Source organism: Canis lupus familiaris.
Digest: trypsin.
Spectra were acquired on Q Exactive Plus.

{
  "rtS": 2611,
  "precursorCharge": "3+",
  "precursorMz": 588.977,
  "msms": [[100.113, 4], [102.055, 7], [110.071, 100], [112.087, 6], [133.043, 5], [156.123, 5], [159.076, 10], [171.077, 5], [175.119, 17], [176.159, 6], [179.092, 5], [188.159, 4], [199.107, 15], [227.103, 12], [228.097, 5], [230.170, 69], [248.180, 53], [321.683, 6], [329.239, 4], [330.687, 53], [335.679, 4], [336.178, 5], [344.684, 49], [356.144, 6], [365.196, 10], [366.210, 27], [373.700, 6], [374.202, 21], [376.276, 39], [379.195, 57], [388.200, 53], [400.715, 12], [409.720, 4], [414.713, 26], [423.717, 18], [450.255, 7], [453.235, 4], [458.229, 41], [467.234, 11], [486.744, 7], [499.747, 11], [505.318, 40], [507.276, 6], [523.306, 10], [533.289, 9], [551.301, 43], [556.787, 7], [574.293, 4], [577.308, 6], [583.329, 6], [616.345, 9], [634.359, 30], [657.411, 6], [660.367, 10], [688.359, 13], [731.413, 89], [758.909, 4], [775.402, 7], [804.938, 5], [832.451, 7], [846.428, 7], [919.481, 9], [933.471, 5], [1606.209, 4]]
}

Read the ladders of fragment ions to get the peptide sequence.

For the precursor at m/z 588.977 in charge state 3+, the neutral mass is 1763.909 Da.

y series | from C-terminus | start H2O + H+ (19.018):
y1 376.276: +357.258 = K(+229.16)
y2 505.318: +129.042 = E
y3 634.359: +129.041 = E
y4 731.413: +97.054 = P
y5 832.451: +101.038 = T
y6 919.481: +87.030 = S
Last y -> MH+ (whole peptide): 845.44 = an open gap

b series, reading in from the N-terminus, initial value a proton (1.007):
b2 450.255: +449.248 = maybe G + Y, after taking off the terminal +229.16; order not shown
b3 551.301: +101.046 = T
b4 688.359: +137.058 = H
b6 846.428: +158.069 = maybe A + S, or G + T; order not shown

From these steps alone: <gap 449.248>TH<gap 158.069>STPEEK[+229.1629].

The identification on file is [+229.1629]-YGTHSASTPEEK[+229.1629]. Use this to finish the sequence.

449.248 = [+229.1629]-YG (calculated 449.248)
158.069 = SA (calculated 158.069)
The peptide's calculated mass is 1763.910 Da.

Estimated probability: 99%
Fragment ions:
376.28,y1
505.32,y2
634.36,y3
731.41,y4
366.21,y4²⁺
832.45,y5
919.48,y6
450.26,b2
551.30,b3
688.36,b4
344.68,b4²⁺
388.20,b5²⁺
846.43,b6
423.72,b6²⁺
467.23,b7²⁺
616.35,y3-H2O
533.29,b3-H2O
335.68,b4-H2O²⁺
379.20,b5-H2O²⁺
414.71,b6-H2O²⁺
458.23,b7-H2O²⁺
523.31,a3
660.37,a4
159.08,internal GT
199.11,internal TP
227.10,internal PE
356.14,internal PEE
102.06,Imm-E
110.07,Imm-H
230.17,tag ion